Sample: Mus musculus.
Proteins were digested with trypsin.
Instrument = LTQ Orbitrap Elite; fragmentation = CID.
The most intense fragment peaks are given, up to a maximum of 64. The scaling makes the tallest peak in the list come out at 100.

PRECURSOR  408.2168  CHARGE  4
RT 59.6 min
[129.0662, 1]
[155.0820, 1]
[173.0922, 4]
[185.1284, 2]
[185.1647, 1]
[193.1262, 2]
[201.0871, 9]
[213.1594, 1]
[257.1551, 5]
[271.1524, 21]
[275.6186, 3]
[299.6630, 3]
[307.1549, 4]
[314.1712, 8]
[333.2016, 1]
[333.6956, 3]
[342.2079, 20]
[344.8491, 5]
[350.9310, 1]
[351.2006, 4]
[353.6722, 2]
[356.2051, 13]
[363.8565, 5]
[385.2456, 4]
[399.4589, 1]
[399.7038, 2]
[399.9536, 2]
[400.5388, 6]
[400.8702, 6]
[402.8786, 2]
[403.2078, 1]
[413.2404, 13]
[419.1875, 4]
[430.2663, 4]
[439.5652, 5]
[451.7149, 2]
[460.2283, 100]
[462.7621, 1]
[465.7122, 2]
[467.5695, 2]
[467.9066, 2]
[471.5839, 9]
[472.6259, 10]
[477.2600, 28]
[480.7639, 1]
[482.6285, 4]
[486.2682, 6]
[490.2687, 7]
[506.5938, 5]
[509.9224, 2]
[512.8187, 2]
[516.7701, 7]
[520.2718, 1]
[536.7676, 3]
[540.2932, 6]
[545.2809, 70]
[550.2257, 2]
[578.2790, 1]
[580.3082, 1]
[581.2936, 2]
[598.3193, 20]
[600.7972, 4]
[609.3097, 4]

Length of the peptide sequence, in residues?
Length: 14 residues.

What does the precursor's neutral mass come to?
1628.838 Da, where the mass equals 4 times (m/z − 1.00728).

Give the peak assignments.
578.2790 is y4, 353.6722 is y5²⁺, 403.2078 is y6²⁺, 460.2283 is y7²⁺, 307.1549 is y7³⁺, 516.7701 is y8²⁺, 344.8491 is y8³⁺, 545.2809 is y9²⁺, 363.8565 is y9³⁺, 609.3097 is y10²⁺, 439.5652 is y11³⁺, 477.2600 is y12³⁺, 520.2718 is y13³⁺, 201.0871 is b2, 314.1712 is b3, 413.2404 is b4, 598.3193 is b6, 451.7149 is y7-NH3²⁺, 536.7676 is y9-NH3²⁺, 600.7972 is y10-NH3²⁺, 580.3082 is b6-H2O, 581.2936 is b6-NH3, 173.0922 is a2, 385.2456 is a4, 185.1647 is int LV-CO, 213.1594 is int LV

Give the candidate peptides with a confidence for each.
AELVQGINVQHEHR, 0.99